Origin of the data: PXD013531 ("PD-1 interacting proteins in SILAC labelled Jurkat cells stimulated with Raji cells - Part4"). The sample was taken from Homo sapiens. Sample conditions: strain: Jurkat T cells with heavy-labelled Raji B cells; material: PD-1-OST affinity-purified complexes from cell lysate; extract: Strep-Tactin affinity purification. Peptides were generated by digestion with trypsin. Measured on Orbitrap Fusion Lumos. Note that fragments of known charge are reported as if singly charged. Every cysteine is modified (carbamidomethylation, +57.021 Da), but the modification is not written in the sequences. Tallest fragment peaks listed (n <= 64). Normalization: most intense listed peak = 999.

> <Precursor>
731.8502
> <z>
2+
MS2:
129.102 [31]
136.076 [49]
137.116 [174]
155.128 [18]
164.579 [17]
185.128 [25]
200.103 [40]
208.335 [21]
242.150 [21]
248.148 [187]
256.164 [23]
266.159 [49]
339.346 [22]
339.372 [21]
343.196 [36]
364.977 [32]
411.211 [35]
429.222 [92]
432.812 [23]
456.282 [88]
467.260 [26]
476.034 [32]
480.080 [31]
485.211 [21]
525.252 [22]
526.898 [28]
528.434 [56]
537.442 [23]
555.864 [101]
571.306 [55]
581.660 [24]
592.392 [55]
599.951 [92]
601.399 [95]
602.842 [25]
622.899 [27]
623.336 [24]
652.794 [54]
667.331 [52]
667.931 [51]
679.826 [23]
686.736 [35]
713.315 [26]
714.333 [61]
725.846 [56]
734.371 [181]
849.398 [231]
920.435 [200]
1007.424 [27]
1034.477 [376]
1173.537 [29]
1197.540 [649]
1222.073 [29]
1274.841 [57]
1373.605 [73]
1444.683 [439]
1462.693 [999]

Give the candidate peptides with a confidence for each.
EK(+8)YNADYDLSAR(+10) (almost certain, 99%)

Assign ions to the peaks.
{"185.128": "y1", "256.164": "y2", "343.196": "y3", "456.282": "y4", "571.306": "y5", "734.371": "y6", "849.398": "y7", "920.435": "y8", "1034.477": "y9", "1197.540": "y10", "667.331": "y11^2", "266.159": "b2", "429.222": "b3", "1007.424": "b8", "248.148": "b2-18", "411.211": "b3-18", "525.252": "b4-18", "1462.693": "parent", "136.076": "imm. Y"}

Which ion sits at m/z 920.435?
Assignment for m/z 920.435: y8, i.e. the last 8 residues (ADYDLSAR), charge 1+.

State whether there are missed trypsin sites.
Missed sites: 0.